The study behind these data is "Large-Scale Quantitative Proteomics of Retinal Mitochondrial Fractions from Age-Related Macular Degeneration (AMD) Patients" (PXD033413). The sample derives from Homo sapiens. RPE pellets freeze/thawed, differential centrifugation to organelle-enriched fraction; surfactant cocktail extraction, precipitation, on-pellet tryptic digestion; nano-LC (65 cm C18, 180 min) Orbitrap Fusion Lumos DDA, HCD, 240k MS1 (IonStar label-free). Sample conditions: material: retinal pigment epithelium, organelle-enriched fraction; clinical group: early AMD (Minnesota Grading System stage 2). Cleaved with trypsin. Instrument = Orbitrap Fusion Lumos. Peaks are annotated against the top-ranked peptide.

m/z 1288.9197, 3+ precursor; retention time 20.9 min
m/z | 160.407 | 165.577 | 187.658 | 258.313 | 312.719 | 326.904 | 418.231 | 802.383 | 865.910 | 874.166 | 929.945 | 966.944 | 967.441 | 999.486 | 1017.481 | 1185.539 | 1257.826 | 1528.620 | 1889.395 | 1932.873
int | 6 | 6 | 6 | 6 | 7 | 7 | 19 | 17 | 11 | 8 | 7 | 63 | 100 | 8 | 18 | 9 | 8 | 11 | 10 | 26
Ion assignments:
b16+ 1932.873
b16++ 966.944
b16++ isotope 967.441
Rank 1: MMNFSNIM(+15.99)NYMKLLGQYC(+57.02)PGGELFDYIISQDR
Est. probability: 0.15
Other contenders: MMNFSNIMNYM(+15.99)KLLGQYC(+57.02)PGGELFDYIISQDR [0.15]; MM(+15.99)NFSNIMNYMKLLGQYC(+57.02)PGGELFDYIISQDR [0.15]; M(+15.99)MNFSNIMNYMKLLGQYC(+57.02)PGGELFDYIISQDR [0.10]
The fragments leave the site open.
Measured neutral mass: 3863.737 Da